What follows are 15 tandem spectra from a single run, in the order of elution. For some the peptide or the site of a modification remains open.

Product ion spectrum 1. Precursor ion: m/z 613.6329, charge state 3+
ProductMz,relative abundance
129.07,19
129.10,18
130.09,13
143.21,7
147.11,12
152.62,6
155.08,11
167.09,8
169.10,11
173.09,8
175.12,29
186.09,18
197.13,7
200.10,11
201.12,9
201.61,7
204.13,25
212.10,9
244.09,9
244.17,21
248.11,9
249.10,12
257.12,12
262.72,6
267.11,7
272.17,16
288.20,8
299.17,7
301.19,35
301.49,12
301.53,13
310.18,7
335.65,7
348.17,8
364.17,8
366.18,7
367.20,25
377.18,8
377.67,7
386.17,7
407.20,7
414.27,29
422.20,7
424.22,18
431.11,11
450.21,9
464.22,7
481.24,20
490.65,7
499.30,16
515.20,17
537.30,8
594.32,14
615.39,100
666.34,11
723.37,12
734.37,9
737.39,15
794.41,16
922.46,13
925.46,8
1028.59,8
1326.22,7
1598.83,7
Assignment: QHH[Carbamidomethyl]EVGTAGQAEINYK, very low, 20%; else QHHE[Carbamidomethyl]VGTAGQAEINYK, very low, 5%; else QHHEVGTAGQAE[Carbamidomethyl]INYK, very low, 5%
Peak labels (best match):
y1 147.11
y2 310.18
y3 424.22
y4 537.30
y5 666.34
y6 737.39
y8 922.46
y1-H2O 129.10
y1-NH3 130.09
b2-H2O 248.11
b2-NH3 249.10
b6-H2O²⁺ 364.17
b8-H2O²⁺ 450.21

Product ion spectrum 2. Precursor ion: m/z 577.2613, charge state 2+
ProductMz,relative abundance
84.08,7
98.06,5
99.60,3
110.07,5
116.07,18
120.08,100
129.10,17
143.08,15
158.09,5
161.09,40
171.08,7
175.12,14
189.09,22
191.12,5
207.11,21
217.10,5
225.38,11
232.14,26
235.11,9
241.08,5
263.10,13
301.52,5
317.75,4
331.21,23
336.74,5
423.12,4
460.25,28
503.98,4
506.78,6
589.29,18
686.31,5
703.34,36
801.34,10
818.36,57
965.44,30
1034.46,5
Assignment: TSFDNEEVGR, high, 99%
Calculated mass: 1152.5047 Da | Share of listed intensity explained: 80% | Bonds covered: 8 of 9 | Order taken from the database: T1-S2
Peak labels:
y1 175.12
y2 232.14
y3 331.21
y4 460.25
y5 589.29
y6 703.34
y7 818.36
y8 965.44
b2 189.09
y1-NH3 158.09
y6-NH3 686.31
y7-NH3 801.34
y9-H2O 1034.46
b2-H2O 171.08
a2 161.09
SF-CO internal 207.11
SF-H2O internal 217.10
SF internal 235.11
FD internal 263.10
immonium F 120.08

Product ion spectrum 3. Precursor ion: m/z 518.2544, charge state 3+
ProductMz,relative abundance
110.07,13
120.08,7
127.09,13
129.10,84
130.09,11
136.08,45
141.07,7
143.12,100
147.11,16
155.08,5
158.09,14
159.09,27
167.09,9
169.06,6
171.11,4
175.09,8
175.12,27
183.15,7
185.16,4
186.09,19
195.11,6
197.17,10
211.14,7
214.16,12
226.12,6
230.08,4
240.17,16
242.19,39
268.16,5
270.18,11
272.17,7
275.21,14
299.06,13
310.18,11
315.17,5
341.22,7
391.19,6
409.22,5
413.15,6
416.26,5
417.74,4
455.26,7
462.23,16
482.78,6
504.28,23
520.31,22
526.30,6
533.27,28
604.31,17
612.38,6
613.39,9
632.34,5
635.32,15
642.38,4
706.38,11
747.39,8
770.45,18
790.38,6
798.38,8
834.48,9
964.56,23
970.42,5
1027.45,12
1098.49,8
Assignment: [Carbamidomethyl]-IVANAGGDYMGGDKK, fairly high, 90%
Calculated mass: 1551.7351 Da | Share of listed intensity explained: 49% | Bonds covered: 11 of 14 | Order taken from the database: G7-D8, G11-D13
Peak labels:
y1 147.11
y2 275.21
y5 504.28
y6 635.32
y7 798.38
y9 970.42
y10 1027.45
y11 1098.49
b1 171.11
b2 270.18
b3 341.22
b4 455.26
b5 526.30
y1-H2O 129.10
y1-NH3 130.09
a1 143.12
a2 242.19
AGG internal 186.09
GGD internal 230.08
immonium Y 136.08

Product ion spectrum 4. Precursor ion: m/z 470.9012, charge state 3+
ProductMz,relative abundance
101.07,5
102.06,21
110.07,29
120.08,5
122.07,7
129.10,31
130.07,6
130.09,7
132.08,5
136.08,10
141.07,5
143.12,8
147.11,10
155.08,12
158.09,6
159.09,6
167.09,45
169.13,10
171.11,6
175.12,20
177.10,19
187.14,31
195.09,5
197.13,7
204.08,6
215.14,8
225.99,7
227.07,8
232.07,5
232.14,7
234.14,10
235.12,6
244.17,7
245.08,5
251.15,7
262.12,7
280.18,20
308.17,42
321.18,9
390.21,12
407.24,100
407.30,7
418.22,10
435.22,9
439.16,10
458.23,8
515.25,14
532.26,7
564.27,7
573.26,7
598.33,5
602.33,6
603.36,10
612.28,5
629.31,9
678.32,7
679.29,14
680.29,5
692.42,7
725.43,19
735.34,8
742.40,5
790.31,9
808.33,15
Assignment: [Carbamidomethyl]-HLVPVEDENSSK, medium, 70%; else H[Carbamidomethyl]LVPVEDENSSK, very low, 20%
Peak labels (best match):
y1 147.11
y2 234.14
y3 321.18
y4 435.22
y5 564.27
y6 679.29
y7 808.33
b1 195.09
b2 308.17
b3 407.24
b5 603.36
y1-H2O 129.10
y1-NH3 130.09
y7-H2O 790.31
a1 167.09
a2 280.18
VP-CO internal 169.13
VP internal 197.13
ED-H2O internal 227.07
ED internal 245.08
immonium E 102.06
immonium H 110.07

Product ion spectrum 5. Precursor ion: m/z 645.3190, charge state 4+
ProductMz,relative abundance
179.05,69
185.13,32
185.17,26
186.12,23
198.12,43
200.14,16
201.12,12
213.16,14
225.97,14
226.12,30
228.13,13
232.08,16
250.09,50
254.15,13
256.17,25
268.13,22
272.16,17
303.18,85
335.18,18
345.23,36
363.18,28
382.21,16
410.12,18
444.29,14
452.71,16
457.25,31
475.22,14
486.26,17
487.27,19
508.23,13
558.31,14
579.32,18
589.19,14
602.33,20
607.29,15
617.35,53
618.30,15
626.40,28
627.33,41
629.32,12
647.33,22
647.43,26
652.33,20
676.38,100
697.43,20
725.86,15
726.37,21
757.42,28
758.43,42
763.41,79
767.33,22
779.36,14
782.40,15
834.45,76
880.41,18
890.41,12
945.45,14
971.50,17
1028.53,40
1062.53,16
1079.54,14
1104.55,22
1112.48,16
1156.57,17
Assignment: GKDDGK[Carbamidomethyl]GGDQIFFQGHASPGIYAR, very low, 15%; else GK[Carbamidomethyl]DDGKGGDQIFFQGHASPGIYAR, very low, 10%
Peak labels (best match):
y5 579.32
y6 676.38
y7 763.41
y7²⁺ 382.21
y8 834.45
y9 971.50
y9²⁺ 486.26
y10 1028.53
y11 1156.57
y12²⁺ 652.33
y13²⁺ 725.86
y14²⁺ 782.40
b2 186.12
b10²⁺ 508.23

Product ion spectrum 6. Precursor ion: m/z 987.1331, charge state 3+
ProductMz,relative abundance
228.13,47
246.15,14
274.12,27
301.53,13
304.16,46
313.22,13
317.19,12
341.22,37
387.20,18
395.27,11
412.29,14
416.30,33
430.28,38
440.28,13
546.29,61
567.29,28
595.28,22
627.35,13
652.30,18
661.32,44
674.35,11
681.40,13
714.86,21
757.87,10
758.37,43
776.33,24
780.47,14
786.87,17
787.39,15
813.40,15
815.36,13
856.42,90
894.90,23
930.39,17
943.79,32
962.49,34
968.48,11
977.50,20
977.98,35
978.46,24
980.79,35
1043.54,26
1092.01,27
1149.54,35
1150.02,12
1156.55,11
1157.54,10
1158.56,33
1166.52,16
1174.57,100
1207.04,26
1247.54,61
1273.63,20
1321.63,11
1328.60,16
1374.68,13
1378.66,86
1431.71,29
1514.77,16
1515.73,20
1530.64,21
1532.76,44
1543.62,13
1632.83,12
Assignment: ELRVEGEC[Carbamidomethyl]LSVRPADSTAPDDDLEER at M+1, fairly high, 90%
Calculated mass: 2957.3673 Da | Share of listed intensity explained: 34% | Bonds covered: 9 of 25 | Order taken from the database: L2-E5, G6-E7, C8-R12, P13-D15, S16-D20, L23-E24, E25-R26
Peak labels:
y2 304.16
y4 546.29
y5 661.32
y6 776.33
y11 1247.54
y14 1530.64
y21²⁺ 1166.52
y25³⁺ 943.79
b5 627.35
b7 813.40
b12²⁺ 714.86
b15²⁺ 856.42
b20²⁺ 1092.01
b21²⁺ 1149.54
b22²⁺ 1207.04
y21-H2O²⁺ 1157.54
parent-H2O³⁺ 980.79

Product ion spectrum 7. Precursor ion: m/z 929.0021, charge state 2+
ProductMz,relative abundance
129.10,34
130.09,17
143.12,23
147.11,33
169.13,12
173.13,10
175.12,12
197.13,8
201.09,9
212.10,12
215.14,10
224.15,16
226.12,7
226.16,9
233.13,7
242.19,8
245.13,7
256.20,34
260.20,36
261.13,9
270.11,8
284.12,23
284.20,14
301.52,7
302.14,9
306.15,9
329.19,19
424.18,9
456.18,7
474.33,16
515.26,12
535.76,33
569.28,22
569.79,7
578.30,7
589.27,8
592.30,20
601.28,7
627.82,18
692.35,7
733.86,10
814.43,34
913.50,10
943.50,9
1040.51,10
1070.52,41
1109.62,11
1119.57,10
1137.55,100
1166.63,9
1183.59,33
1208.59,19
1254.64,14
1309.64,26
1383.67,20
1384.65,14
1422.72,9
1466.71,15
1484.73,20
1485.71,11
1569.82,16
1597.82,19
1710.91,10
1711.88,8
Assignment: [Carbamidomethyl]-IIEDREQEIAETIIK, low, 45%
Peak labels:
y1 147.11
y2 260.20
y4 474.33
b2 284.20
b8 1070.52
b8²⁺ 535.76
b9 1183.59
b9²⁺ 592.30
b10 1254.64
b10²⁺ 627.82
b11 1383.67
b11²⁺ 692.35
b12 1484.73
b13 1597.82
b14 1710.91
y1-H2O 129.10
y1-NH3 130.09
y2-H2O 242.19
b12-H2O 1466.71
b12-H2O²⁺ 733.86
a1 143.12
a2 256.20
a13 1569.82
TI-H2O internal 197.13
AE internal 201.09
TI internal 215.14
AET-H2O internal 284.12
AET internal 302.14

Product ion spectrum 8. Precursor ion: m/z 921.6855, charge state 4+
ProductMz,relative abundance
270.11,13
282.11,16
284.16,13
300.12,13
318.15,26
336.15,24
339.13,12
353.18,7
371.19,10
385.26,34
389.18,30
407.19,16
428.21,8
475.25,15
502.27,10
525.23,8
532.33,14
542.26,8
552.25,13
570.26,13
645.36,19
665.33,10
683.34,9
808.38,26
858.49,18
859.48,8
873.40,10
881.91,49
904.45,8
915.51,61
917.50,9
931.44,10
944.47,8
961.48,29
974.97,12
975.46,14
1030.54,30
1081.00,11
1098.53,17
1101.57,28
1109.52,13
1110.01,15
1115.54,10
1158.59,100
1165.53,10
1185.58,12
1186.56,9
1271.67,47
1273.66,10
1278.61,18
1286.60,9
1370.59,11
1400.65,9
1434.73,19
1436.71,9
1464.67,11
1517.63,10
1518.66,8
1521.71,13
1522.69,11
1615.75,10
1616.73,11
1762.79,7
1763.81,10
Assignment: LSTSGTFIHGNYWGPDSVFGSANTSHGC[Carbamidomethyl]VGLNDVK at M+2, high, 99%
Calculated mass: 3680.6954 Da | Share of listed intensity explained: 38% | Bonds covered: 17 of 34 | Order taken from the database: L1-H9, G10-N11, P15-D16, G20-A22, C28-V29, G30-L31, N32-K35
Peak labels:
y4 475.25
y6 645.36
y8 904.45
y9 961.48
y10 1098.53
y11 1185.58
y12 1286.60
y13 1400.65
y16 1615.75
y16²⁺ 808.38
y17 1762.79
y17²⁺ 881.91
y18²⁺ 931.44
y19²⁺ 974.97
y21²⁺ 1081.00
y22²⁺ 1109.52
b9 944.47
b11 1115.54
b12 1278.61
b13 1464.67
b14 1521.71
y17-NH3²⁺ 873.40
b3-H2O 284.16
b4-H2O 371.19
b5-H2O 428.21
GPD internal 270.11
PDS-H2O internal 282.11
PDS internal 300.12
y17 iso1 1763.81

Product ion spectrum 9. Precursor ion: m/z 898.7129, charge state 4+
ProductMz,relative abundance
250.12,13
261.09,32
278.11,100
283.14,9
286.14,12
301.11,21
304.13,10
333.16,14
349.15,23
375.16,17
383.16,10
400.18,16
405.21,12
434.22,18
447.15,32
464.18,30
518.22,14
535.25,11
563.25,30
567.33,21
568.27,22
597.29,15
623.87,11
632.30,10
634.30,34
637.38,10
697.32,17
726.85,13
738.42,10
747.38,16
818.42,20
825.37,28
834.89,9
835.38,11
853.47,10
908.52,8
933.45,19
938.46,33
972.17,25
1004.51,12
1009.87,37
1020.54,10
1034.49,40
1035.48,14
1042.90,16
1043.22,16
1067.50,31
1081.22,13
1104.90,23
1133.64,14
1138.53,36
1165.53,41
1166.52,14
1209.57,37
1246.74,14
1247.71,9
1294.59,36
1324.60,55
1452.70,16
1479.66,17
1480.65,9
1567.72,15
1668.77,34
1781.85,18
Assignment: YNADVLGGGRPVLTGPQIITDKDAAELQEYTER at M+2, high, 98%
Calculated mass: 3588.8060 Da | Share of listed intensity explained: 59% | Bonds covered: 18 of 32 | Order taken from the database: Y1-N2, G7-I18, T31-R33
Peak labels:
y3 405.21
y4 568.27
y5 697.32
y6 825.37
y7 938.46
y8 1067.50
y9 1138.53
y10 1209.57
y11 1324.60
y12 1452.70
y12²⁺ 726.85
y13 1567.72
y14 1668.77
y14²⁺ 834.89
y15 1781.85
y27³⁺ 972.17
y28³⁺ 1009.87
y29³⁺ 1042.90
y30³⁺ 1081.22
y31³⁺ 1104.90
b2 278.11
b3 349.15
b4 464.18
b2-NH3 261.09
b4-NH3 447.15
a2 250.12
GPQ internal 283.14
ADV internal 286.14
NAD internal 301.11
NADV internal 400.18
y14²⁺ iso1 835.38

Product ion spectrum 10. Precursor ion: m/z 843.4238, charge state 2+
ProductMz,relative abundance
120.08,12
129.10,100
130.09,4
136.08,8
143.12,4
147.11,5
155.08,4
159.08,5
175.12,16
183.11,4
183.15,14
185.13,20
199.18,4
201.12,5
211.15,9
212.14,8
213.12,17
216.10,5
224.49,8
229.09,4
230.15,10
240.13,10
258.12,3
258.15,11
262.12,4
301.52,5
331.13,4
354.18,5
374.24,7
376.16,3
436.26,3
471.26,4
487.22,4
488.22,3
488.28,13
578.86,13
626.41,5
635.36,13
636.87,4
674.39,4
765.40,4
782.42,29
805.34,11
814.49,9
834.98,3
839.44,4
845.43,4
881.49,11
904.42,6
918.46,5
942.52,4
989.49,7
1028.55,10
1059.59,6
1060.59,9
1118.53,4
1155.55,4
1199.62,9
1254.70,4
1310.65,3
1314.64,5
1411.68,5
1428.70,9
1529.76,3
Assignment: [Carbamidomethyl]-VTNDGNFVFFNNLK, fairly high, 85%
Calculated mass: 1684.8209 Da | Share of listed intensity explained: 58% | Bonds covered: 11 of 13 | Order taken from the database: G5-N6, N12-L13
Peak labels:
y1 147.11
y3 374.24
y4 488.28
y5 635.36
y6 782.42
y7 881.49
y8 1028.55
y10 1199.62
y11 1314.64
y12 1428.70
y13 1529.76
b2 258.15
b4 487.22
b7 805.34
b8 904.42
y1-NH3 130.09
y4-NH3 471.26
y6-NH3 765.40
y12-NH3 1411.68
b2-H2O 240.13
b3-H2O 354.18
a1 129.10
a2 230.15
TN internal 216.10
NN internal 229.09
NF internal 262.12
TND internal 331.13
FNN internal 376.16
immonium F 120.08

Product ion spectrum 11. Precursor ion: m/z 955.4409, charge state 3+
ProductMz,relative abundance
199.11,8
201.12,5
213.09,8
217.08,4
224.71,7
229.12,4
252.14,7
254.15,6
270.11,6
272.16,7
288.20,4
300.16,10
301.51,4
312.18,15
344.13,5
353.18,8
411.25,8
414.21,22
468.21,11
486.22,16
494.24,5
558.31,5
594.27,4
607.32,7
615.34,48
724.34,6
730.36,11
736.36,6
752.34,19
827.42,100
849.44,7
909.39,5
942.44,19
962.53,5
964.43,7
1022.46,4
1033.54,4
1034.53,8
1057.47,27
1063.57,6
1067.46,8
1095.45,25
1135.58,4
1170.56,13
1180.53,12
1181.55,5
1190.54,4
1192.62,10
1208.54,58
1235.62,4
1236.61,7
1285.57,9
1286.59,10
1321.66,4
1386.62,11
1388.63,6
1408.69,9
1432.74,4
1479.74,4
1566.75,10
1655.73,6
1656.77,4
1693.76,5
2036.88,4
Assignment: DALWEHPDMLPTATDLDDPDGFVHR at M+1, high, 99%
Calculated mass: 2862.2919 Da | Share of listed intensity explained: 74% | Bonds covered: 16 of 24 | Order taken from the database: D1-L3, W4-H6, P7-D8, P11-A13, H24-R25
Peak labels:
y2 312.18
y3 411.25
y4 558.31
y5 615.34
y6 730.36
y7 827.42
y7²⁺ 414.21
y8 942.44
y9 1057.47
y10 1170.56
y11 1285.57
y12 1386.62
b3 300.16
b6 752.34
b8 964.43
b9 1095.45
b10 1208.54
b15 1693.76
b18 2036.88
b19²⁺ 1067.46
y21-H2O²⁺ 1180.53
b10-H2O 1190.54
b12-H2O 1388.63
a3 272.16
a6 724.34
PT internal 199.11
DL-CO internal 201.12
PD internal 213.09
TD internal 217.08
DL internal 229.12
PDG internal 270.11
PDM internal 344.13
PTATD internal 486.22
y11 iso1 1286.59

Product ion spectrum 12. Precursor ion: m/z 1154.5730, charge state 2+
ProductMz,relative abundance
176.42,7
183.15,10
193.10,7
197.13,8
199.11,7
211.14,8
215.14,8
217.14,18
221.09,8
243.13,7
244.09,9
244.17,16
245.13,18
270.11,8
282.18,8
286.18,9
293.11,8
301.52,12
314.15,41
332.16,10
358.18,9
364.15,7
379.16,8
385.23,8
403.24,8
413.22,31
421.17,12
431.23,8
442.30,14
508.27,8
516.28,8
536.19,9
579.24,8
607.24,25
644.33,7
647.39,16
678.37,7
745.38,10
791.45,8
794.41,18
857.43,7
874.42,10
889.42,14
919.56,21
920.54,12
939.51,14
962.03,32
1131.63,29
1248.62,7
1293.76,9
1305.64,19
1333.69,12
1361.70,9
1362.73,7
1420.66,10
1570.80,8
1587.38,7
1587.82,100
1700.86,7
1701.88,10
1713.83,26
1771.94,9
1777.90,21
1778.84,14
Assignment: DAGYEALPETEPDKLGIWFR at M+1, high, 99%
Calculated mass: 2306.1219 Da | Share of listed intensity explained: 34% | Bonds covered: 10 of 19 | Order taken from the database: D1-G3, Y4-E5, P8-E9, T10-E11, P12-D13, G16-I17, W18-R20
Peak labels:
y3 508.27
y5 678.37
y6 791.45
y7 919.56
y9 1131.63
y11 1361.70
y13 1587.82
y13²⁺ 794.41
y15 1771.94
b3 244.09
b5 536.19
b6 607.24
y13-NH3 1570.80
a6 579.24
ALP internal 282.18
YEA internal 364.15
AGYE internal 421.17

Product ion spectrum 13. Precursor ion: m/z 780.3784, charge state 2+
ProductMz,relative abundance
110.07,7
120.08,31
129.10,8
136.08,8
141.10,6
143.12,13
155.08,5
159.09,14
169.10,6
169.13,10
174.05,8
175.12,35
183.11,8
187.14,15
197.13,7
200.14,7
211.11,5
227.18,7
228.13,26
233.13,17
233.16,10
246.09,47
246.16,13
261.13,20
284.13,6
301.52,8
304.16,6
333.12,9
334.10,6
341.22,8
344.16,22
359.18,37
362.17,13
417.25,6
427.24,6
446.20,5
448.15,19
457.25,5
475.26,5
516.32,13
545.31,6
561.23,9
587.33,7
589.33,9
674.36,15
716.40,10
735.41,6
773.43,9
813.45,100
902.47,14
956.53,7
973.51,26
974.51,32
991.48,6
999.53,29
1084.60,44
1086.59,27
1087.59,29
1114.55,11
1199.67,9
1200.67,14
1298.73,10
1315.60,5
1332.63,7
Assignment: INW[Dioxidation]DWPAEVLER, fairly high, 90%
Calculated mass: 1558.7416 Da | Share of listed intensity explained: 32% | Bonds covered: 9 of 11 | Order taken from the database: I1-N2, A7-E8
Peak labels:
y1 175.12
y2 304.16
y3 417.25
y4 516.32
y6 716.40
y7 813.45
y8 999.53
y9 1114.55
y10 1332.63
b2 228.13
b3 446.20
b4 561.23
y10-NH3 1315.60
b2-NH3 211.11
a2 200.14
NW[Dioxidation]D internal 448.15
immonium W 159.09

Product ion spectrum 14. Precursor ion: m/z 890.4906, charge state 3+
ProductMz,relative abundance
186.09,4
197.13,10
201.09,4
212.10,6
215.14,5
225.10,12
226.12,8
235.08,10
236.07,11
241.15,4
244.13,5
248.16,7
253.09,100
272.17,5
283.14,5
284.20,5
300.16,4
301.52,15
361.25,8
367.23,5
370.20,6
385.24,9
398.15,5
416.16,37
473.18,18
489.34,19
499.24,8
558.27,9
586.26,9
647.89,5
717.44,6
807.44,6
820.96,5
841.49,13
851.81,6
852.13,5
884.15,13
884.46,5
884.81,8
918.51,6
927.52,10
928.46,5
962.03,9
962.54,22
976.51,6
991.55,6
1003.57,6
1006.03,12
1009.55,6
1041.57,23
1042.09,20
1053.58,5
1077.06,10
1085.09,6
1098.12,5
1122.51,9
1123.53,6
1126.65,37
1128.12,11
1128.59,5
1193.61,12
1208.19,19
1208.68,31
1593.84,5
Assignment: DHYGITQLVARPGTAAAEVLDKLTK at M+2, fairly high, 90%
Calculated mass: 2666.4392 Da | Share of listed intensity explained: 50% | Bonds covered: 10 of 24 | Order taken from the database: D1-H2, T6-L8, A10-V19, L20-D21, T24-K25
Peak labels:
y2 248.16
y3 361.25
y4 489.34
y6 717.44
y16²⁺ 820.96
y21²⁺ 1098.12
y22²⁺ 1126.65
y23²⁺ 1208.19
b2 253.09
b3 416.16
b4 473.18
b5 586.26
b8 928.46
b2-H2O 235.08
b3-H2O 398.15
a2 225.10
a5 558.27
parent-NH3³⁺ 884.15
IT-H2O internal 197.13
AE internal 201.09
IT internal 215.14
DK internal 244.13
LVA internal 284.20
AEV internal 300.16

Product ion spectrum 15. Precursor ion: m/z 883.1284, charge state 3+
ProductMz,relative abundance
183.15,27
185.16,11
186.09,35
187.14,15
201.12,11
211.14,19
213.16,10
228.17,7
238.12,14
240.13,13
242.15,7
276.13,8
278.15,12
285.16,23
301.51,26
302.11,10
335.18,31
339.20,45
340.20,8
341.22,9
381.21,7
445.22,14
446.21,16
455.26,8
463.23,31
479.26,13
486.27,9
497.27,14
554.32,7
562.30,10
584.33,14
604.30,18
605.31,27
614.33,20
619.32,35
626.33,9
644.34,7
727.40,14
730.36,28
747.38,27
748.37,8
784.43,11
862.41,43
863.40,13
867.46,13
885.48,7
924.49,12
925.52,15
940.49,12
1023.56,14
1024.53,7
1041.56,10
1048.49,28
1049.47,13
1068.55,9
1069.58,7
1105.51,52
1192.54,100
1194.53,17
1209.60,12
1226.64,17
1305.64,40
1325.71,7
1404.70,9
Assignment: GTPLQFQLGVGQVISGW[Oxidation]DQGVQGMK at M+1, low, 55%
Peak labels:
y2 278.15
y3 335.18
y4 463.23
y5 562.30
y6 619.32
y7 747.38
y8 862.41
b5 497.27
b6 644.34
b8 885.48
b10 1041.56
b12 1226.64
b13 1325.71
y4-H2O 445.22
y4-NH3 446.21
y7-NH3 730.36
b3-H2O 238.12
b5-H2O 479.26
b6-H2O 626.33
b8-H2O 867.46
b9-H2O 924.49
b10-H2O 1023.56
b10-NH3 1024.53
b12-NH3 1209.60
VGQ internal 285.16
PLQ internal 339.20
QVI internal 341.22
PLQFQ internal 614.33

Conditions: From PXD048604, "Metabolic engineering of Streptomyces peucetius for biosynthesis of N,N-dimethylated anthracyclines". The sample comes from Streptomyces peucetius subsp. caesius. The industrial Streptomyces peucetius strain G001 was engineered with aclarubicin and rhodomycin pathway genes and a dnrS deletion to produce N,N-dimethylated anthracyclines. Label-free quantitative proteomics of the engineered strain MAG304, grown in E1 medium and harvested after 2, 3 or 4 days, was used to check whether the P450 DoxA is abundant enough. Proteolysis: trypsin. Instrument: Q Exactive HF (fragmentation by HCD).